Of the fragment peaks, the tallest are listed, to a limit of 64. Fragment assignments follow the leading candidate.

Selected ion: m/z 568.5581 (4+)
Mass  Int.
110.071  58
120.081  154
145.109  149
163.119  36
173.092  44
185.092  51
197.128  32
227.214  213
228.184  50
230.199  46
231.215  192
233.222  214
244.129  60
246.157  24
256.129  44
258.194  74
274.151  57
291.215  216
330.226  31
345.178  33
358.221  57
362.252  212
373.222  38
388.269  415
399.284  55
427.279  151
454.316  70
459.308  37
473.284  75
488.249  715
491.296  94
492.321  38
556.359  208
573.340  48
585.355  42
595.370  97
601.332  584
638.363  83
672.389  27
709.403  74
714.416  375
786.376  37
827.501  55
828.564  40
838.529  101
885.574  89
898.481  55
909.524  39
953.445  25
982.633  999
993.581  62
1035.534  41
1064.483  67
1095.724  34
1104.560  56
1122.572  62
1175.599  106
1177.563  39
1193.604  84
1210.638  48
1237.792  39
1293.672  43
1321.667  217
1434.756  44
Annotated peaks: 291.215 is y(1) +K(itraq4); 362.252 is y(2) +A; 491.296 is y(3) +E; 638.363 is y(4) +F; 709.403 is y(5) +A; 258.194 is b(1) +(itraq4)-L; 454.316 is b(3) +PV; 585.355 is b(4) +M; 672.389 is b(5) +S; 898.481 is b(7) +PE; 1035.534 is b(8) +H; 1122.572 is b(9) +S; 1193.604 is b(10) +A; 1321.667 is b(11) +Q; 1434.756 is b(12) +L; 473.284 is y(3)-H2O; 1104.560 is b(9)-H2O; 1175.599 is b(10)-H2O; 230.199 is a(1); 1293.672 is a(11); 110.071 is H immonium; 120.081 is F immonium; 145.109 is whole tag
Peptide call: (itraq4)-LPVMSPEHSAQLQAFEAK(itraq4)
Confidence: near certain, 99%
Elemental formula: C96[13C]6H163N25[15N]2O29S; Calculated monoisotopic mass: 2270.1973 Da; Protein match: Glutamate--cysteine ligase (gshA, A0A1D3FNH4); Protein positions: 3-20; Taxon: Neisseria gonorrhoeae; Observed mass: 2270.203 Da; Order not shown by the fragments: P2-V3, P6-E7
Looks chimeric with: (itraq4)-EVDIIITTAAIPGK(itraq4)PAPK(itraq4) [z=4] - 373.222 is b(2); 388.269 is y(2); 459.308 is y(3); 488.249 is b(3); 556.359 is y(4); 601.332 is b(4); 714.416 is b(5); 827.501 is b(6); 885.574 is y(6); 982.633 is y(7); 1237.792 is y(10)

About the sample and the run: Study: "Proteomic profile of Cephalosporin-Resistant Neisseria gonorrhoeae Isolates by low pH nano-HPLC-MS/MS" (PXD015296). Species sampled: Neisseria gonorrhoeae. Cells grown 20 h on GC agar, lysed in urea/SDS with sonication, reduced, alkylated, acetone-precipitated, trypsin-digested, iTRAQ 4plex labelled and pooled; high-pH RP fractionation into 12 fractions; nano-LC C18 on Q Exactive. Recorded for this sample: material: cells; medium: GC agar; time: 20 h growth; extract: whole-cell lysate, tryptic peptides; itraq channels: reference strain ATCC 49226 (114) and three cephalosporin-resistant clinical isolates (115, 116, 117). Digestion enzyme: trypsin. Measurements were performed with Q Exactive as the instrument.